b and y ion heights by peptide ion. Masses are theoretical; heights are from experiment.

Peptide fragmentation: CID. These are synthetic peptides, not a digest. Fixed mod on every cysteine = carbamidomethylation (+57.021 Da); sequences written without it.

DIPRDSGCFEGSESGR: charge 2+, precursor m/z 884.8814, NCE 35
319.172 / 3 [y3]
448.215 / 1 [y4]
451.195 / 1 [b8²⁺]
482.272 / 4 [b4]
524.729 / 1 [b9²⁺]
535.247 / 1 [y5]
543.219 / 1 [y10²⁺]
586.735 / 1 [y11²⁺]
589.251 / 1 [b10²⁺]
592.269 / 9 [y6]
597.299 / 5 [b5]
644.249 / 1 [y12²⁺]
661.278 / 1 [b12²⁺]
684.331 / 1 [b6]
721.311 / 1 [y7]
722.299 / 3 [y13²⁺]
769.315 / 7 [b14²⁺]
770.826 / 18 [y14²⁺]
797.826 / 2 [b15²⁺]
827.368 / 100 [y15²⁺]
868.380 / 3 [y8]
901.383 / 1 [b8]
1028.410 / 1 [y9]
1048.452 / 1 [b9]
1085.432 / 1 [y10]
1172.464 / 11 [y11]
1177.494 / 7 [b10]
1234.516 / 1 [b11]
1287.491 / 3 [y12]
1321.548 / 1 [b12]
1450.590 / 3 [b13]
1537.622 / 1 [b14]
1594.644 / 1 [b15]
1653.729 / 1 [y15]

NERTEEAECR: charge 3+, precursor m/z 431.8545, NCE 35
168.078 / 2 [y2²⁺]
175.119 / 17 [y1]
200.601 / 2 [b3²⁺]
232.600 / 6 [y3²⁺]
244.093 / 13 [b2]
251.124 / 7 [b4²⁺]
268.118 / 31 [y4²⁺]
315.646 / 39 [b5²⁺]
332.640 / 11 [y5²⁺]
335.150 / 31 [y2]
380.167 / 38 [b6²⁺]
397.161 / 14 [y6²⁺]
400.194 / 25 [b3]
415.686 / 70 [b7²⁺]
447.685 / 9 [y7²⁺]
464.192 / 62 [y3]
480.207 / 22 [b8²⁺]
501.242 / 10 [b4]
525.735 / 100 [y8²⁺]
535.229 / 67 [y4]
560.222 / 7 [b9²⁺]
590.257 / 30 [y9²⁺]
630.284 / 15 [b5]
664.272 / 25 [y5]
759.327 / 18 [b6]
830.364 / 5 [b7]
894.362 / 1 [y7]

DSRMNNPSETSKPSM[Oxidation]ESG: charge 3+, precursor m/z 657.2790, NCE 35
203.066 / 1 [b2]
292.114 / 2 [y3]
302.629 / 1 [b5²⁺]
359.650 / 2 [b6²⁺]
376.168 / 1 [y7²⁺]
408.177 / 3 [b7²⁺]
419.684 / 1 [y8²⁺]
439.149 / 1 [y4]
451.693 / 1 [b8²⁺]
470.208 / 3 [y9²⁺]
490.208 / 3 [b4]
526.181 / 2 [y5]
534.729 / 2 [y10²⁺]
578.245 / 1 [y11²⁺]
604.251 / 6 [b5]
623.234 / 74 [y6]
626.772 / 78 [y12²⁺]
674.302 / 52 [b12²⁺]
683.793 / 2 [y13²⁺]
718.294 / 24 [b6]
722.828 / 1 [b13²⁺]
740.815 / 1 [y14²⁺]
751.329 / 15 [y7]
766.344 / 7 [b14²⁺]
806.335 / 1 [y15²⁺]
815.346 / 1 [b7]
838.361 / 15 [y8]
839.862 / 28 [b15²⁺]
884.385 / 2 [y16²⁺]
902.378 / 6 [b8]
904.383 / 100 [b16²⁺]
939.409 / 19 [y9]
947.899 / 1 [b17²⁺]
1031.421 / 11 [b9]
1068.451 / 8 [y10]
1132.469 / 4 [b10]
1155.483 / 1 [y11]
1219.501 / 11 [b11]
1252.536 / 1 [y12]
1347.596 / 1 [b12]